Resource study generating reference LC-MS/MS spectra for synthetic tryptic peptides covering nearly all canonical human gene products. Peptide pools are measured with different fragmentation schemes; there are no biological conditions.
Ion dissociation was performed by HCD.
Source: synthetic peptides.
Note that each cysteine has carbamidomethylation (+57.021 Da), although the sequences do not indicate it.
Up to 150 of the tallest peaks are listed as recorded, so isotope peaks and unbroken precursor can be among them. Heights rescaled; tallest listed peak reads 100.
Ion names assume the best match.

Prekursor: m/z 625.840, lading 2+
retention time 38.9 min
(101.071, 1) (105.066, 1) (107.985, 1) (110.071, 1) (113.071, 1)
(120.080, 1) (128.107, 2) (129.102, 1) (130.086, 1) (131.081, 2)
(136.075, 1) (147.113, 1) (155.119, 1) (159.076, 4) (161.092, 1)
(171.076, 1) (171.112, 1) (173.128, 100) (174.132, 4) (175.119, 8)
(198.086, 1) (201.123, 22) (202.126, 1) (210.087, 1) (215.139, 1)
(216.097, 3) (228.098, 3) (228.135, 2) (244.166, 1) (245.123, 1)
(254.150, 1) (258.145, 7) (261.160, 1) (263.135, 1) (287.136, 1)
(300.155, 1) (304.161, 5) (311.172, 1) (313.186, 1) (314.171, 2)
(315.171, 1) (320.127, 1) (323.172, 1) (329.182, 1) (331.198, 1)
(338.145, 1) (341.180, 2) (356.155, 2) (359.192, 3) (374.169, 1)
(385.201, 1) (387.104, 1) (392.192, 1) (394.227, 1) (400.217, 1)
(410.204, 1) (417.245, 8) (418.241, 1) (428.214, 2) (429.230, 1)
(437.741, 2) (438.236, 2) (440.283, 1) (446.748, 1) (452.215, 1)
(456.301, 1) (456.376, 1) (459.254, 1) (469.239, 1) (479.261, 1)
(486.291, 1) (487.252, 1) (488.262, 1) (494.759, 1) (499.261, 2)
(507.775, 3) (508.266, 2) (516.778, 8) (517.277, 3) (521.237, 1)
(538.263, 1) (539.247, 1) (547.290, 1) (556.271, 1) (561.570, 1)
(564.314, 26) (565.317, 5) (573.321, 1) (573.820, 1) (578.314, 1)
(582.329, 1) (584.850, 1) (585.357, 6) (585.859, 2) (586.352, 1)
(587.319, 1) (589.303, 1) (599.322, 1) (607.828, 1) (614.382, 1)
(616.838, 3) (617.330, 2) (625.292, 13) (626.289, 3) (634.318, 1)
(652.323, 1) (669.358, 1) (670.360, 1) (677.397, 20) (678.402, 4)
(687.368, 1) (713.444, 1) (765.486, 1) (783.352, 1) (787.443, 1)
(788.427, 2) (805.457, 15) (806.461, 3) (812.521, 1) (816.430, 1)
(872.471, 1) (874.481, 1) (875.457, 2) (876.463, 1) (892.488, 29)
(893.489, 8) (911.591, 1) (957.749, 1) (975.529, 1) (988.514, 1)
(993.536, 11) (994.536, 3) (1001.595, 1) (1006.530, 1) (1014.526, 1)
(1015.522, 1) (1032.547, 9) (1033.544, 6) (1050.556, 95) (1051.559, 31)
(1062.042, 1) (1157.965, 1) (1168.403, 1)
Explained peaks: 175.119 is y1 +R | 304.161 is y2 +E | 417.245 is y3 +L | 564.314 is y4 +F | 677.397 is y5 +I | 805.457 is y6 +Q | 892.488 is y7 +S | 446.748 is y7++ | 993.536 is y8 +T | 1050.556 is y9 +G | 582.329 is y10++ +I | 201.123 is b2 +SI | 258.145 is b3 +G | 359.192 is b4 +T | 687.368 is b7 +SQI | 287.136 is y2-NH3 | 400.217 is y3-NH3 | 547.290 is y4-NH3 | 787.443 is y6-H2O | 788.427 is y6-NH3 | 394.227 is y6-H2O++ | 874.481 is y7-H2O | 875.457 is y7-NH3 | 437.741 is y7-H2O++ | 438.236 is y7-NH3++ | 975.529 is y8-H2O | 488.262 is y8-H2O++ | 1032.547 is y9-H2O | 516.778 is y9-H2O++ | 573.321 is y10-H2O++ | 341.180 is b4-H2O | 428.214 is b5-H2O | 556.271 is b6-H2O | 669.358 is b7-H2O | 816.430 is b8-H2O | 173.128 is a2 | 331.198 is a4 | 616.838 is prec-H2O++ | 617.330 is prec-NH3++ | 131.081 is internal GT-CO | 159.076 is internal GT | 171.112 is internal IG | 198.086 is internal SQ-H2O | 216.097 is internal SQ | 261.160 is internal IF | 311.172 is internal SQI-H2O | 329.182 is internal SQI | 374.169 is internal GTSQ | 101.071 is Q immonium | 120.080 is F immonium | 174.132 is a2 13C | 202.126 is b2 13C | 517.277 is y9-H2O++ 13C | 565.317 is y4 13C | 573.820 is y10-H2O++ 13C | 670.360 is b7-H2O 13C | 678.402 is y5 13C | 806.461 is y6 13C | 876.463 is y7-NH3 13C | 893.489 is y7 13C | 994.536 is y8 13C | 1033.544 is y9-H2O 13C | 1051.559 is y9 13C
Interpretation: SIGTSQIFLER (near certain)
Elemental formula: C55H91N15O18
Calculated mass: 1249.6667 Da